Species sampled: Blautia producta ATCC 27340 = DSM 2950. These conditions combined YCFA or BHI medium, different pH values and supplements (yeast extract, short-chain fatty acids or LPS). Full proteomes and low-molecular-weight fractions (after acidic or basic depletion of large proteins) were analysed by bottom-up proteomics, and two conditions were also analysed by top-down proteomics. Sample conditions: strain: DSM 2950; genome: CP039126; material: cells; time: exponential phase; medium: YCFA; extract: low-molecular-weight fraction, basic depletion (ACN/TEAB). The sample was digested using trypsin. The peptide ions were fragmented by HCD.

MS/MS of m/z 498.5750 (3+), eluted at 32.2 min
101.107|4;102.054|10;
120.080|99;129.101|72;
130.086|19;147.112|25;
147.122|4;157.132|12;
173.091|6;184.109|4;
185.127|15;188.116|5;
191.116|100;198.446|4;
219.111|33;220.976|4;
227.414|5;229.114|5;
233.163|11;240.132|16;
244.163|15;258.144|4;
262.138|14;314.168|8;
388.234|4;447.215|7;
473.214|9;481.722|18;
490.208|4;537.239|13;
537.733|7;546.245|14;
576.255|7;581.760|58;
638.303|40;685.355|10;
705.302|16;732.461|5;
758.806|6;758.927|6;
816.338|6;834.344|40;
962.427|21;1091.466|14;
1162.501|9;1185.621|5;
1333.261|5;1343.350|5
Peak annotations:
147.112: y1 +K
262.138: y2 +D
447.215: y4 +NA
576.255: y5 +E
705.302: y6 +E
834.344: y7 +E
962.427: y8 +K
481.722: y8++
1091.466: y9 +E
546.245: y9++
1162.501: y10 +A
581.760: y10++
638.303: y11++ +I
219.111: b2 +AF
129.101: y1-H2O
130.086: y1-NH3
816.338: y7-H2O
473.214: y8-NH3++
537.239: y9-H2O++
537.733: y9-NH3++
191.116: a2
157.132: IA-CO internal
185.127: IA internal
240.132: EK-H2O internal
258.144: EK internal
314.168: IAE internal
101.107: K immonium
102.054: E immonium
120.080: F immonium
Peptide call: AFIAEKEEENADK [very high]
Theoretical neutral mass: 1492.7046 Da | Error: -0.9 ppm | Backbone bonds with an ion: 10 of 12 | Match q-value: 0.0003 | Protein match: Rpn family recombination-promoting nuclease/putative transposase (GXM18_09065, A0ABX6J6D6) | Position in protein: 273-285 | Neutral mass: 1492.703 Da